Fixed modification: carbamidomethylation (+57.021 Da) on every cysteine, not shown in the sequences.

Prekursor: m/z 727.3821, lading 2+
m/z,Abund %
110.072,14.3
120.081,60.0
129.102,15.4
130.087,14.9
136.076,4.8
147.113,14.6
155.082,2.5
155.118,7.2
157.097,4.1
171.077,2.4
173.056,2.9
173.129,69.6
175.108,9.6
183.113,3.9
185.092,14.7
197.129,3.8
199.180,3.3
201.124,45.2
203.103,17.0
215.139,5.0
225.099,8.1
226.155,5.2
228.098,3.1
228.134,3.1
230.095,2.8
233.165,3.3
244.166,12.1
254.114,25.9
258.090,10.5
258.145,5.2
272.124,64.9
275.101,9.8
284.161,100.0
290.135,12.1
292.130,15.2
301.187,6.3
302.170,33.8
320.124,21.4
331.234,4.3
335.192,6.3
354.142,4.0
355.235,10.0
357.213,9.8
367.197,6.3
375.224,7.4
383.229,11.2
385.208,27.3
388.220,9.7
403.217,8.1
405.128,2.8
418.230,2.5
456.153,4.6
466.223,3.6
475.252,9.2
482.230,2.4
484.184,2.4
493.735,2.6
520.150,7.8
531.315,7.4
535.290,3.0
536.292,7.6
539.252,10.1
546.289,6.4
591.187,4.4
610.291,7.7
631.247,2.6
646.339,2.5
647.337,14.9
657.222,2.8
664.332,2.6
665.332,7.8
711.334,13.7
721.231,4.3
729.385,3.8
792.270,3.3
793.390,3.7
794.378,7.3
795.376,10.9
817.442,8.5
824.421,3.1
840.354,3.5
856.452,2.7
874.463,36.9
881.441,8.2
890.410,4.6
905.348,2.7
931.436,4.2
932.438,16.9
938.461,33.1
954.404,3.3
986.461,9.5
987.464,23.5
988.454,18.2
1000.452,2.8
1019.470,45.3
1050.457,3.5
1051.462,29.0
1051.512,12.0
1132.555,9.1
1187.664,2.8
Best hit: TTSIIGGITAGM[Oxidation]STK
Certainty: 99%
Molecular formula: C60H108N16O23S; Error: +0.2 ppm; Explained intensity: 42%; Cleavages seen: 12 of 14; Protein: SFRICE_000077 (LOC118278468, A0A2H1X2V1); Position in protein: 252-266; Species: Spodoptera frugiperda; Observed mass: 1452.750 Da; Order not fixed by the main ion series: S13-T14
Annotation: 129.10 = y1-H2O, 130.09 = y1-NH3, 147.11 = y1, 175.11 = a2, 185.09 = b2-H2O, 203.10 = b2, 228.13 = IGG internal, 272.12 = b3-H2O, 284.16 = TSI-H2O internal, 290.14 = b3, 302.17 = TSI internal, 335.19 = y3, 375.22 = a4, 385.21 = b4-H2O, 403.22 = b4, 418.23 = y4-CH4SO, 475.25 = y5-CH4SO, 482.23 = y4, 539.25 = y5, 546.29 = y6-CH4SO, 610.29 = y6, 647.34 = y7-CH4SO, 711.33 = y7, 817.44 = y9-CH4SO, 824.42 = y8, 874.46 = y10-CH4SO, 881.44 = y9, 938.46 = y10, 1187.66 = y13-CH4SO

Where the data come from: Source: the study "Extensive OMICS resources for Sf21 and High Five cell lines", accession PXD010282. Organisms in this study: Spodoptera frugiperda and Trichoplusia ni. Proteins were cut into peptides with trypsin. Processing: isotope clusters collapsed and converted to charge 1; other peaks left as measured.